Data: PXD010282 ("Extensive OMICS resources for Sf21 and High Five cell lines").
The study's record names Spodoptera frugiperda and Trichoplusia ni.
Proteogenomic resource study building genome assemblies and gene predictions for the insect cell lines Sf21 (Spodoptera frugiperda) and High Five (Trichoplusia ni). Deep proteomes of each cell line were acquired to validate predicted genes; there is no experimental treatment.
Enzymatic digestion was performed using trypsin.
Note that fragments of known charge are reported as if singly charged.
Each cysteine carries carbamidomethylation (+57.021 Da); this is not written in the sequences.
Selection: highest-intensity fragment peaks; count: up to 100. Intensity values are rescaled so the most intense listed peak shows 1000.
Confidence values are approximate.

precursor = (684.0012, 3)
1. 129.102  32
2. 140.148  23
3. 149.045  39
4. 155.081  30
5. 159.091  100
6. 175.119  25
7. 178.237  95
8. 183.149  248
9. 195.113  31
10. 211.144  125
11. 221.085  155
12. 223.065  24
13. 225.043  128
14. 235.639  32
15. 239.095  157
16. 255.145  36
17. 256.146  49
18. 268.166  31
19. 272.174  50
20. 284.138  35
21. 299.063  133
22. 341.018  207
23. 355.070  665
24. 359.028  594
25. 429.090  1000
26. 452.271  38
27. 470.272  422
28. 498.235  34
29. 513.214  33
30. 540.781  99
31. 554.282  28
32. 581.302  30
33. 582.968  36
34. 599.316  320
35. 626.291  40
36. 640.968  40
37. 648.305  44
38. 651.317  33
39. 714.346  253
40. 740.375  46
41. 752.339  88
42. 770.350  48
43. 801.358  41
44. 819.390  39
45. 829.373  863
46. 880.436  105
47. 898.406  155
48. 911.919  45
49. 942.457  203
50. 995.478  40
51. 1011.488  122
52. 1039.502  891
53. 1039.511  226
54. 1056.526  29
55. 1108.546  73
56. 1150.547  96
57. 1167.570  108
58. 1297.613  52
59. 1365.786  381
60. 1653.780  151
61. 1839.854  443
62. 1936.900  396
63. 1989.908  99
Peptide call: LPWNDKEQPIDDEPTPR
Confidence: very high
Chemical formula: C90H136N24O31
Monoisotopic mass: 2048.9803 Da
Error: +0.7 ppm
Bond coverage: 13 of 16
Protein match: Nuclear pore complex protein Nup98-Nup96 (LOC113508908, A0A7E5X573)
Location: 725-741
Ions assigned: y9+ 1039.502 | y7+ 829.373 | y15+ 1839.854 | y4+ 470.272 | y16+ 1936.900 | y5+ 599.316 | y6+ 714.346 | a2+ 183.149 | y8+ 942.457 | y14+ 1653.780 | b2+ 211.144 | b8+ 1011.488 | y10+ 1167.570 | imm(W) 159.091 | y10-NH3+ 1150.547 | b9+ 1108.546 | y2+ 272.174 | int(PW-CO) 256.146 | int(PWNDKE) 770.350 | y15-NH3++ 911.919 | b5+ 626.291 | y2-NH3+ 255.145 | int(PW) 284.138 | int(PWND) 513.214 | y4++ 235.639 | y5-H2O+ 581.302 | y1+ 175.119